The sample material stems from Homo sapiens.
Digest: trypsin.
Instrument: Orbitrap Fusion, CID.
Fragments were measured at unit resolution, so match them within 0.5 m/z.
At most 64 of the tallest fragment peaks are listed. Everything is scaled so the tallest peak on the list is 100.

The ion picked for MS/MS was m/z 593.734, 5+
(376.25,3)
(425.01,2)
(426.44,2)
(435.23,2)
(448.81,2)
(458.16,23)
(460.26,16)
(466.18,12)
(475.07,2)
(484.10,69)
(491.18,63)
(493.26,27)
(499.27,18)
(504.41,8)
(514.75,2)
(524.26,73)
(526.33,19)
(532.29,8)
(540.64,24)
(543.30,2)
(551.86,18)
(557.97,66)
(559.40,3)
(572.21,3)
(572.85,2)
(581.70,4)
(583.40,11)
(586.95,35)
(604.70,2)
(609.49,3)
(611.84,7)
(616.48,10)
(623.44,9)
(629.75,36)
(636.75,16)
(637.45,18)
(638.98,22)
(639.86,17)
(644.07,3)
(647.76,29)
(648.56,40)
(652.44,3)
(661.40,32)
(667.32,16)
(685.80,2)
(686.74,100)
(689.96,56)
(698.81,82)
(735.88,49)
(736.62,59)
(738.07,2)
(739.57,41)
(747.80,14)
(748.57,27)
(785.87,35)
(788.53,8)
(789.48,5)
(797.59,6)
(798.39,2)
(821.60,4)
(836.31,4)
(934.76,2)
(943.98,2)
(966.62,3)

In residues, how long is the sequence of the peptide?
22 residues long.

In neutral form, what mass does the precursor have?
Using (m/z − 1.00728) × 5, the mass is 2963.634 Da.

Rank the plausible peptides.
[+229.1629]-RIEESAIDEVVVTNTIPHEVQK[+229.1629] (99%)

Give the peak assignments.
376.25 y1, 504.41 y2, 966.62 y6, 540.64 y7²⁺, 747.80 y11²⁺, 797.59 y12²⁺, 499.27 b2, 514.75 b7²⁺, 636.75 b9²⁺, 686.74 b10²⁺, 735.88 b11²⁺, 785.87 b12²⁺, 788.53 y12-H2O²⁺ or b19³⁺

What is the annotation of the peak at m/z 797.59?
At m/z 797.59 the ion is y12²⁺, which denotes the last 12 residues (VVTNTIPHEVQK), charge 2+.